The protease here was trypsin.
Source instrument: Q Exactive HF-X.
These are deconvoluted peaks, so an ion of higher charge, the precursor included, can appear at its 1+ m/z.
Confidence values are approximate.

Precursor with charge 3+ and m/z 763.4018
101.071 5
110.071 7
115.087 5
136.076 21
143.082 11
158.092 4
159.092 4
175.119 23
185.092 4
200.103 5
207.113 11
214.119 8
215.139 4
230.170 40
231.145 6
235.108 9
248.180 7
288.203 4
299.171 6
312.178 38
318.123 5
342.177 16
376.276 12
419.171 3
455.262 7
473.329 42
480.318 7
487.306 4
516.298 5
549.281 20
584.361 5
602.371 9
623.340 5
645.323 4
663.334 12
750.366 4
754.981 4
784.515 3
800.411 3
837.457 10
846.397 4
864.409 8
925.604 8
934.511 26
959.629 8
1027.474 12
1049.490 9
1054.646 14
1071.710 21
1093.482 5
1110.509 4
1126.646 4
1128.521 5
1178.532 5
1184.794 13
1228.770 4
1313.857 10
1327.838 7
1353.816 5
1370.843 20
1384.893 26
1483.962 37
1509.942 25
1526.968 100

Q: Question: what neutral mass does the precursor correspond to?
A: 2287.184 Da [(m/z − 1.00728) × 3].

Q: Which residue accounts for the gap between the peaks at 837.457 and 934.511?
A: Gap: 97.054 | Match: proline (P) | Residue mass: 97.053

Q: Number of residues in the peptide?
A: 18 residues in total.

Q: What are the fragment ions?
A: 175.119 is y1 +R; 312.178 is y2 +H; 837.457 is y7; 934.511 is y8 +P; 516.298 is b3 +[TMT6plex]-ANT; 663.334 is b4 +M[Oxidation]; 750.366 is b5 +S; 864.409 is b6 +N; 1027.474 is b7 +Y; 1128.521 is b8 +T; 158.092 is y1-NH3; 645.323 is b4-H2O; 800.411 is b6-CH4SO; 846.397 is b6-H2O; 1110.509 is b8-H2O; 623.340 is internal PPSLLD; 110.071 is imm H; 136.076 is imm Y; 230.170 is cleaved tag

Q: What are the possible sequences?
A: [TMT6plex]-ANTM[Oxidation]SNYTLLPPSLLDHR
Match confidence: 0.99

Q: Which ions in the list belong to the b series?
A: b3, b4, b5, b6, b7 and b8.

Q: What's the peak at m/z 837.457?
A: The peak at m/z 837.457 comes from y7, that is, the last 7 residues (PSLLDHR), charge 1+.

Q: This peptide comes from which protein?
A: Sulfotransferase 2B1 (SULT2B1, O00204), residues 251 to 268.